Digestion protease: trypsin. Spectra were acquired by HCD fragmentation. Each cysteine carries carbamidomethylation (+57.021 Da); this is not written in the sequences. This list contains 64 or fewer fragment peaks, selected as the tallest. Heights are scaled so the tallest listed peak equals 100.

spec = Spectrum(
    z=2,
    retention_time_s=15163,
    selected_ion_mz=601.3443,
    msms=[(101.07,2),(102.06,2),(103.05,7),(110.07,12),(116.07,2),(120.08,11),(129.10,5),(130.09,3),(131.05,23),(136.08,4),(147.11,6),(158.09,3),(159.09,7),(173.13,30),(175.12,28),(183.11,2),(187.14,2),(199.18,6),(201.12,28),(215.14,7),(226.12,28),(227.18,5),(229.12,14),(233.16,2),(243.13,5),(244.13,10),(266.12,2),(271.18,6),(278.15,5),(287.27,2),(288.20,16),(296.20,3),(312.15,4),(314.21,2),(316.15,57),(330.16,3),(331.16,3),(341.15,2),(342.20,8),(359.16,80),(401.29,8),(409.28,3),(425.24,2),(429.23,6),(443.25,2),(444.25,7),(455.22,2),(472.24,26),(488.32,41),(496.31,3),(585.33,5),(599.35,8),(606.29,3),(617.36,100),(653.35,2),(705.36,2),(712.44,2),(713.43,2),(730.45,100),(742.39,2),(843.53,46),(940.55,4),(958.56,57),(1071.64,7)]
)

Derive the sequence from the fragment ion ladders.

In neutral form, the 2+ precursor at m/z 601.3443 has a mass of 1200.674 Da.

y ladder as read from the C-terminus, with water plus a proton (19.018) as the base:
y1 175.12: +156.10 = R
y2 288.20: +113.08 = L/I
y3 401.29: +113.09 = L/I
y4 488.32: +87.03 = S
y5 617.36: +129.04 = E
y6 730.45: +113.09 = L/I
y7 843.53: +113.08 = L/I
y8 958.56: +115.03 = D
y9 1071.64: +113.08 = L/I
The last y ion falls 130.04 short of MH+, which corresponds to S with the terminal +43.01

b series, read from the N-terminus, starting from a proton (1.007):
b1 131.05: +130.04 = S with the terminal +43.01
b2 244.13: +113.08 = L/I
b3 359.16: +115.03 = D
b4 472.24: +113.08 = L/I
b5 585.33: +113.09 = L/I

Peptide: (carb)-SLDLIESLLR | calculated mass: 1200.671 Da. The masses do not tell L from I, so that choice is not read from the ladders.

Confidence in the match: high
Peak identities: E immonium at 102.06 | a1+ at 103.05 | b1+ at 131.05 | y1-NH3+ at 158.09 | internal SL-CO at 173.13 | y1+ at 175.12 | internal SL-H2O at 183.11 | internal LI-CO at 199.18 | internal SL at 201.12 | internal IE-CO at 215.14 | b2-H2O+ at 226.12 | internal LI at 227.18 | internal LD at 229.12 | internal IE at 243.13 | b2+ at 244.13 | y2-NH3+ at 271.18 | y2+ at 288.20 | internal SLL-H2O at 296.20 | internal IES-H2O at 312.15 | internal SLL at 314.21 | internal IES at 330.16 | a3+ at 331.16 | b3-H2O+ at 341.15 | internal LDL at 342.20 | b3+ at 359.16 | y3+ at 401.29 | internal LIES at 443.25 | a4+ at 444.25 | b4+ at 472.24 | y4+ at 488.32 | b5+ at 585.33 | y5-H2O+ at 599.35 | y5+ at 617.36 | y6-H2O+ at 712.44 | y6-NH3+ at 713.43 | y6+ at 730.45 | y7+ at 843.53 | y8-H2O+ at 940.55 | y8+ at 958.56 | y9+ at 1071.64